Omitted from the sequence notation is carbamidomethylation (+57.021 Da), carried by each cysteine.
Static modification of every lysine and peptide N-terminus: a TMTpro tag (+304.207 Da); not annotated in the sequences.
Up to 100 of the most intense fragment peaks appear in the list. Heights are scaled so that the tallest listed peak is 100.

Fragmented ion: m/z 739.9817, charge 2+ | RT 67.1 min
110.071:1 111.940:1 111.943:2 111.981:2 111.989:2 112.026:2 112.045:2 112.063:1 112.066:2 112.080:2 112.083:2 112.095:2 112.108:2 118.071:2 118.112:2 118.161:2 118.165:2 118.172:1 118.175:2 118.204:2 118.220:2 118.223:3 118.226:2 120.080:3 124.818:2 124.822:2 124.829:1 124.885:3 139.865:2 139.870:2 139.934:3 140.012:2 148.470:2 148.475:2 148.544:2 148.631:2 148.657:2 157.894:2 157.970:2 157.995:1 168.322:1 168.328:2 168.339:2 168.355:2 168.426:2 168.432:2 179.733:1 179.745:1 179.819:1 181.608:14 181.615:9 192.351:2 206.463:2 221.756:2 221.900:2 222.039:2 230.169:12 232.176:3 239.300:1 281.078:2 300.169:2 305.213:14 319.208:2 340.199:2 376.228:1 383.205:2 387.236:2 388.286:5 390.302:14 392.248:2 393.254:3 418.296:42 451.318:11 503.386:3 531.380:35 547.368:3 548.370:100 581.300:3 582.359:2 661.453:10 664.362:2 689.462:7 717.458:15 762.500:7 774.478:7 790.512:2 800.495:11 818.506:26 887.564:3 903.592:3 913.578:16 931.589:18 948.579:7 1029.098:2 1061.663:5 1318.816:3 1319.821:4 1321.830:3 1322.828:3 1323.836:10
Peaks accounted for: 451.318 is y1; 548.370 is y2; 661.453 is y3; 762.500 is y4; 948.579 is y5; 1061.663 is y6; 418.296 is b1; 531.380 is b2; 717.458 is b3; 818.506 is b4; 931.589 is b5; 800.495 is b4-H2O; 913.578 is b5-H2O; 390.302 is a1; 503.386 is a2; 689.462 is a3; 790.512 is a4; 903.592 is a5; 300.169 is int LW; 305.213 is intact tag
Likeliest peptide: LLWTIPK (0.99)
Elemental formula: C60[13C]14H121N11[15N]4O15 | Monoisotopic mass: 1477.9518 Da | Mass error: -2.0 ppm | Share of listed intensity explained: 64% | Residues whose order the peaks leave open: none

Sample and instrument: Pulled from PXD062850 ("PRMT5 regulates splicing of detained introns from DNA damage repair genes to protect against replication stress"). Sample species: Homo sapiens. Sample conditions: material: Merkel cell carcinoma cells. Digestion enzyme: trypsin. The instrument in this experiment was Orbitrap Eclipse; ions were fragmented by HCD.